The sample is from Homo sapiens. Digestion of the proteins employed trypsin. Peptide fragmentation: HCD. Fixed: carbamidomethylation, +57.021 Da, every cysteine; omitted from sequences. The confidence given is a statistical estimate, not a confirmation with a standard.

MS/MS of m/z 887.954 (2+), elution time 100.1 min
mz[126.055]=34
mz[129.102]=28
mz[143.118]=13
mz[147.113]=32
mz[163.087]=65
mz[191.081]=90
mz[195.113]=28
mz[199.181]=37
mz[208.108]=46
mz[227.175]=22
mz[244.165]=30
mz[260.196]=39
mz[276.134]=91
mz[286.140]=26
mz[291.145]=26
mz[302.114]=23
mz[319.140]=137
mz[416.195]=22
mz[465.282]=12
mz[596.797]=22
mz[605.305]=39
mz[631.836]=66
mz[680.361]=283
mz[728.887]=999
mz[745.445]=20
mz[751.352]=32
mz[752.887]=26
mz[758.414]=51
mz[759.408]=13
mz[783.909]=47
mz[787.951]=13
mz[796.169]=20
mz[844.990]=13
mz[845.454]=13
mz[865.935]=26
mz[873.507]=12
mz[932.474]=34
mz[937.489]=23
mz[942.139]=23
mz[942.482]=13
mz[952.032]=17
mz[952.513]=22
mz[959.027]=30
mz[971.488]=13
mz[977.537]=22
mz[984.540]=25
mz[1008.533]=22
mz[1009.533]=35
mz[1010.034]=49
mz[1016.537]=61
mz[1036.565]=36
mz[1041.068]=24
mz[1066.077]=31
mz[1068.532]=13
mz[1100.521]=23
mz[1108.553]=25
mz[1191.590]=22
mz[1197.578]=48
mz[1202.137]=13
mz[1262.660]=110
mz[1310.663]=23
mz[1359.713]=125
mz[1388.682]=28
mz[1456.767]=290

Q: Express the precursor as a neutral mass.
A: 1773.893 Da [(m/z − 1.00728) × 2].

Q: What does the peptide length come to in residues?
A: Length: 15 residues.

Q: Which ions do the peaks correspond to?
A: y1 +K = 147.113 | y2 +L = 260.196 | y7 = 745.445 | y8 +Q = 873.507 | y9 +Y = 1036.565 | y11 +PE = 1262.660 | y11^2 = 631.836 | y12 +P = 1359.713 | y12^2 = 680.361 | y13 +P = 1456.767 | y13^2 = 728.887 | b1 +(carb)-F = 191.081 | b2 +Q = 319.140 | b3 +P = 416.195 | y1-18 = 129.102 | y14-18^2 = 783.909 | b2-17 = 302.114 | a1 = 163.087 | a2 = 291.145 | int. PP = 195.113

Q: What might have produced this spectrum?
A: (carb)-FQPPPEYQLTAAELK
Chance of being right: 99%

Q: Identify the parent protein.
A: BEN domain-containing protein 3 (BEND3, Q5T5X7), residues 240 to 254.

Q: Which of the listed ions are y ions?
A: y1, y2, y7, y8, y9, y11, y12 and y13.

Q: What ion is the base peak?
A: Ion y13^2 is the peak at m/z 728.887: the last 13 residues (PPPEYQLTAAELK), charge 2+.